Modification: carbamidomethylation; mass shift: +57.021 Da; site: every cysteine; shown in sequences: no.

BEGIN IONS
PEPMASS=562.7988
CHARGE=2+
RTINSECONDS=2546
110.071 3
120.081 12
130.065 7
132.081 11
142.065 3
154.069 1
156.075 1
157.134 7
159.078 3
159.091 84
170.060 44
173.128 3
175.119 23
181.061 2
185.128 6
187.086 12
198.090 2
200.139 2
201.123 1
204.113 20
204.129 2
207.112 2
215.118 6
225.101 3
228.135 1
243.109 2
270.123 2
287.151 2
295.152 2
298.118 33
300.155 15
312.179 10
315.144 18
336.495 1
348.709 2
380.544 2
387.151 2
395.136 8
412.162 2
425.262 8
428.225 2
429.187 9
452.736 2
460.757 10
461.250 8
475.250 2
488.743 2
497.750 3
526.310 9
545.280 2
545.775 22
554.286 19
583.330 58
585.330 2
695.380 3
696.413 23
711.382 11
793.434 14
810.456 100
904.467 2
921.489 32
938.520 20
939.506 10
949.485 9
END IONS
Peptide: WQNLGTLHR
How sure: very high, 99%
Alternatives: none
Error: -5.0 ppm; Precursor neutral mass: 1123.583 Da; Order not fixed by the main ion series: none
Fragment ions: Imm-H 110.07, Imm-W 159.09, y1 175.12, internal-NL-28 200.14, internal-NL 228.14, internal-QN 243.11, a2 287.15, y2-17 295.15, b2-17 298.12, y2 312.18, b2 315.14, y6^2 348.71, b3-17 412.16, y3 425.26, b3 429.19, y8-18^2 460.76, y8-17^2 461.25, y4 526.31, precursor-17^2 554.29, y5 583.33, y6 696.41, y7-17 793.43, y7 810.46, y8-17 921.49, y8 938.52

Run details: This sample is of Homo sapiens origin. Precursors were fragmented using HCD.